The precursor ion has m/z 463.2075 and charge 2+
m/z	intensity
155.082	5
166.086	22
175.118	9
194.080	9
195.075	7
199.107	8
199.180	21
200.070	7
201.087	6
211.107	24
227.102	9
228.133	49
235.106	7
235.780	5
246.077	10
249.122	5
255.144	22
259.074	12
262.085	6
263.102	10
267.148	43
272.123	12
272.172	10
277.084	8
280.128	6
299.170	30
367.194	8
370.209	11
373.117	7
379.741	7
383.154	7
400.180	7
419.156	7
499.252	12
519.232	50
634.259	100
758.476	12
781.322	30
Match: VQAAEM(+15.99)NF 99%
Precursor mass error: -0.7 ppm
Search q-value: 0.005
Order not shown by the fragments: V1-Q2
Peak labels:
155.082	5	unassigned
166.086	22	y1
175.118	9	unassigned
194.080	9	unassigned
195.075	7	unassigned
199.107	8	unassigned
199.180	21	unassigned
200.070	7	unassigned
201.087	6	unassigned
211.107	24	b2-NH3
227.102	9	unassigned
228.133	49	b2
235.106	7	unassigned
235.780	5	unassigned
246.077	10	unassigned
249.122	5	unassigned
255.144	22	unassigned
259.074	12	unassigned
262.085	6	unassigned
263.102	10	y2-NH3
267.148	43	unassigned
272.123	12	int AAE
272.172	10	unassigned
277.084	8	unassigned
280.128	6	y2
299.170	30	b3
367.194	8	unassigned
370.209	11	b4
373.117	7	unassigned
379.741	7	unassigned
383.154	7	unassigned
400.180	7	int QAAE
419.156	7	int AAEM(+15.99)
499.252	12	b5
519.232	50	unassigned
634.259	100	unassigned
758.476	12	unassigned
781.322	30	unassigned

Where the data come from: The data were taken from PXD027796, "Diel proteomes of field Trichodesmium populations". Hand-picked colonies rinsed in filtered seawater, collected on 0.2 µm filters and flash frozen; SDS protein extraction, tube-gel trypsin digestion; 4 h C18 nanoLC gradient on a Q Exactive HF, MS1 m/z 380-1280, data-dependent acquisition. The digesting enzyme was trypsin. Instrument | Q Exactive HF.